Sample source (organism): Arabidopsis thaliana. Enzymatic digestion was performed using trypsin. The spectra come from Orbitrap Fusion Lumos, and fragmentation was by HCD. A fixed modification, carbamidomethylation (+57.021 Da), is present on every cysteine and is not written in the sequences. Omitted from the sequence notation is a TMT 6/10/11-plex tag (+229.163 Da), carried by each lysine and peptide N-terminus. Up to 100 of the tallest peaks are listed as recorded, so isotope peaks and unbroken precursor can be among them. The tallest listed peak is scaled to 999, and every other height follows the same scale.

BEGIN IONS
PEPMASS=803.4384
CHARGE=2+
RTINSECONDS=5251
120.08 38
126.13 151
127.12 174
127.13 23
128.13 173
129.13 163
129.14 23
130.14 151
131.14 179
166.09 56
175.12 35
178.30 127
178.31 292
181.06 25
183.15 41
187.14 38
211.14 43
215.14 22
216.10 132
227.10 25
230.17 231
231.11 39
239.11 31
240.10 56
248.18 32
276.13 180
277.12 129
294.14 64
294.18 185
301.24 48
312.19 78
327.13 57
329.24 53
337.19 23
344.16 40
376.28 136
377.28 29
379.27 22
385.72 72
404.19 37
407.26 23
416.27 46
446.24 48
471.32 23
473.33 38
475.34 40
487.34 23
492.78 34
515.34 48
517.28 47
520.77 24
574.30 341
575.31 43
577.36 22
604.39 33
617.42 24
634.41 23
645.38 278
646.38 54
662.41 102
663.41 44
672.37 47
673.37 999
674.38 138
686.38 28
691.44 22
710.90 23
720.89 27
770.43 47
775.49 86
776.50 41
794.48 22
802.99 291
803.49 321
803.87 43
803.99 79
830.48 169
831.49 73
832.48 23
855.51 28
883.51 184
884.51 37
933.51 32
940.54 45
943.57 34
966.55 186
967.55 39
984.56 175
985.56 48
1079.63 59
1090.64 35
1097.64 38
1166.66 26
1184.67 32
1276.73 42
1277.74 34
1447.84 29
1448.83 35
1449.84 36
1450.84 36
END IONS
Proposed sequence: SEAGVPLTISQQF
Match confidence: very high, 99%
Theoretical neutral mass: 1604.8613 Da | Matched intensity: 58% | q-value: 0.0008 | Measured neutral mass: 1604.862 Da
What each peak is: imm(F) 120.08 | tag reporter 126.13 | tag reporter 127.12 | tag reporter 127.13 | tag reporter 128.13 | tag reporter 129.13 | tag reporter 129.14 | tag reporter 130.14 | tag reporter 131.14 | y1 166.09 | intact tag 230.17 | y2-H2O 276.13 | y2-NH3 277.12 | y2 294.14 | PLT-H2O internal 294.18 | PLT internal 312.19 | SQQ internal 344.16 | y3-H2O 404.19 | b2 446.24 | b3 517.28 | b4 574.30 | b4 iso1 575.31 | a5 645.38 | a5 iso1 646.38 | b5 673.37 | b5 iso1 674.38 | b6 770.43 | a7 855.51 | b7 883.51 | b7 iso1 884.51 | y8 933.51 | b8-H2O 966.55 | b8-H2O iso1 967.55 | b8 984.56 | b8 iso1 985.56 | b9-H2O 1079.63 | b9 1097.64 | b10-H2O 1166.66 | b10 1184.67